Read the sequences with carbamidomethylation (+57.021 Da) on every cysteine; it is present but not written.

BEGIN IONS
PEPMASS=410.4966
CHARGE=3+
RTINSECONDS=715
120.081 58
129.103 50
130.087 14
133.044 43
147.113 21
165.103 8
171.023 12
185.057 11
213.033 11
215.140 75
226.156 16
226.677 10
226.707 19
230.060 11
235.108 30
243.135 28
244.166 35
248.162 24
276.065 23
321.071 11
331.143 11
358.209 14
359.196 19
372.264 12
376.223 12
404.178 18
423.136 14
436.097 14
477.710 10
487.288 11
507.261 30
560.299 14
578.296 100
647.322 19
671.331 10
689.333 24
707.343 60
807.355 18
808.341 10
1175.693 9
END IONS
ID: CDFCCDKPK
Probability: 0.99
Next best: n/a
Formula: C49H76N14O17S3
Precursor error: +0.4 ppm
Explained intensity: 40%
Backbone bonds with an ion: 7 of 8
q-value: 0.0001
Precursor neutral mass: 1228.468 Da
Labelled peaks: 120.081 imm(F) | 129.103 y1-H2O | 130.087 y1-NH3 | 133.044 a1 | 147.113 y1 | 226.156 y2-H2O | 244.166 y2 | 276.065 b2 | 372.264 y3 | 404.178 y6^2 | 423.136 b3 | 436.097 int(CCD) | 477.710 y7^2 | 487.288 y4 | 647.322 y5 | 807.355 y6

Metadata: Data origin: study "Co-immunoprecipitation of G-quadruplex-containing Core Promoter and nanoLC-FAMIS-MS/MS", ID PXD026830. Organism of origin: Homo sapiens. Experimental condition: strain: HEK293T; material: nuclear extract; extract: pull-down with biotinylated G4-containing core promoter DNA; treatment: vehicle (DMSO). Proteolytic enzyme: trypsin. MS/MS on Orbitrap Exploris 480, fragmentation by HCD.